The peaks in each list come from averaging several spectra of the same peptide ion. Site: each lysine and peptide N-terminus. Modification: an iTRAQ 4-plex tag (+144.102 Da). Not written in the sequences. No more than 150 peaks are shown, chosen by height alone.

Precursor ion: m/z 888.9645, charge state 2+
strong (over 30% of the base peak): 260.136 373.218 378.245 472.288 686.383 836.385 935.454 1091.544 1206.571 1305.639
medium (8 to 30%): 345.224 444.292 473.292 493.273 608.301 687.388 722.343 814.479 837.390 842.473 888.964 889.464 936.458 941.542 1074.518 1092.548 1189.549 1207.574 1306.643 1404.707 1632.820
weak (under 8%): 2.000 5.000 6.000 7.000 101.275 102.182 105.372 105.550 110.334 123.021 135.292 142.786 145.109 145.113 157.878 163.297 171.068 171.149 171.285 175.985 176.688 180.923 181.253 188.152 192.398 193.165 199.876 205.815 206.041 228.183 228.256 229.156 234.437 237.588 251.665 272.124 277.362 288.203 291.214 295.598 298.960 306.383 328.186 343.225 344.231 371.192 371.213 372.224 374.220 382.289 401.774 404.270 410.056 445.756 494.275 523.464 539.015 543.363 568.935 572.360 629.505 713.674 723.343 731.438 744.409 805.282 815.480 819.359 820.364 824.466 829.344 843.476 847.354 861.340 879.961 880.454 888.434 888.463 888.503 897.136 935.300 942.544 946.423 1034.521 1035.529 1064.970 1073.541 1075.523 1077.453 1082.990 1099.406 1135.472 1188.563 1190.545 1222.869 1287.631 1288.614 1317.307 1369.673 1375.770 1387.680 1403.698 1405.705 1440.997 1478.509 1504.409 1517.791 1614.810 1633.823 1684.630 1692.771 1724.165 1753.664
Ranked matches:
1. DIVVDGVVNNDDSK	secure, 99%
Modified residues: only the fixed ones | Calculated mass: 1775.9145 Da | Matched intensity: 82% | Residues the ladder does not order: none
Peak assignments:
145.109  whole tag
260.136  b1
272.124  int(VDG)
291.214  y1
345.224  a2
371.192  int(VVDG)
373.218  b2
374.220  b2 13C
378.245  y2
444.292  a3
472.288  b3
473.292  b3 13C
493.273  y3
494.275  y3 13C
608.301  y4
686.383  b5
687.388  b5 13C
722.343  y5
723.343  y5 13C
814.479  a7
815.480  a7 13C
819.359  y6-17
820.364  y6-17 13C
824.466  b7-18
836.385  y6
837.390  y6 13C
842.473  b7
843.476  b7 13C
879.961  precursor-18(2+)
880.454  precursor-17(2+)
888.964  precursor(2+)
889.464  precursor(2+) 13C
935.454  y7
936.458  y7 13C
941.542  b8
942.544  b8 13C
1034.521  y8
1035.529  y8 13C
1073.541  y9-18
1074.518  y9-17
1075.523  y9-17 13C
1091.544  y9
1092.548  y9 13C
1188.563  y10-18
1189.549  y10-17
1190.545  y10-17 13C
1206.571  y10
1207.574  y10 13C
1287.631  y11-18
1288.614  y11-17
1305.639  y11
1306.643  y11 13C
1387.680  y12-17
1404.707  y12
1405.705  y12 13C
1517.791  y13

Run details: The sample was sourced from Plasmodium falciparum. Frag. method: HCD.